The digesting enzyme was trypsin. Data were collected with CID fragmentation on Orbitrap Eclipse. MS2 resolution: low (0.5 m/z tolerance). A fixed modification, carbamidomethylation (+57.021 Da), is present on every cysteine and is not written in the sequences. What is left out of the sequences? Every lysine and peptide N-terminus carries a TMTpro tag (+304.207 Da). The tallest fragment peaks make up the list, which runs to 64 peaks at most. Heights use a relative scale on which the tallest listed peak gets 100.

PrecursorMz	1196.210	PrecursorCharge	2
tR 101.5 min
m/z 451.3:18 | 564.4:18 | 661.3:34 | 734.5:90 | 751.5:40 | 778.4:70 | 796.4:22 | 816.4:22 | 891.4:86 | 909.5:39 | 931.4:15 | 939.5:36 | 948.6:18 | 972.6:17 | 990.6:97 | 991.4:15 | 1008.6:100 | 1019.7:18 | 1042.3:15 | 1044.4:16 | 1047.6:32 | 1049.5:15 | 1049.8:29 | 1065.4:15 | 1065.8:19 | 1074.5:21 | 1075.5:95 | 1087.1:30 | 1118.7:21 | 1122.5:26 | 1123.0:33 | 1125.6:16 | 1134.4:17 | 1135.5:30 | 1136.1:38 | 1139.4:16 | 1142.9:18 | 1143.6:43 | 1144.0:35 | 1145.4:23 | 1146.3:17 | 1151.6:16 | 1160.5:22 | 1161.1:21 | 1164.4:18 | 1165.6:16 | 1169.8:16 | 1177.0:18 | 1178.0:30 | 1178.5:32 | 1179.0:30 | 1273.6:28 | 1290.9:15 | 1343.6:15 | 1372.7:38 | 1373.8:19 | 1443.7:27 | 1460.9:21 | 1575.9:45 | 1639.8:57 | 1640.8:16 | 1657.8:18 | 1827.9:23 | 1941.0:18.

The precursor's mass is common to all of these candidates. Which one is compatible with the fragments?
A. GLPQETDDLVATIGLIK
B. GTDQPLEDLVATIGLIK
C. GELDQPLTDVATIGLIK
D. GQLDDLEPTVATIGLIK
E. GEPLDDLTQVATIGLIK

(E)

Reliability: 90%
Identified fragments: 451.3 = y1; 564.4 = y2; 734.5 = y4; 948.6 = y6; 1019.7 = y7; 1118.7 = y8; 1460.9 = y11; 1575.9 = y12; 816.4 = b5; 931.4 = b6; 1044.4 = b7; 1145.4 = b8; 1273.6 = b9; 1372.7 = b10; 1443.7 = b11; 1657.8 = b13; 1827.9 = b15; 1941.0 = b16; 1639.8 = b13-H2O; 1146.3 = b8 isotope; 1373.8 = b10 isotope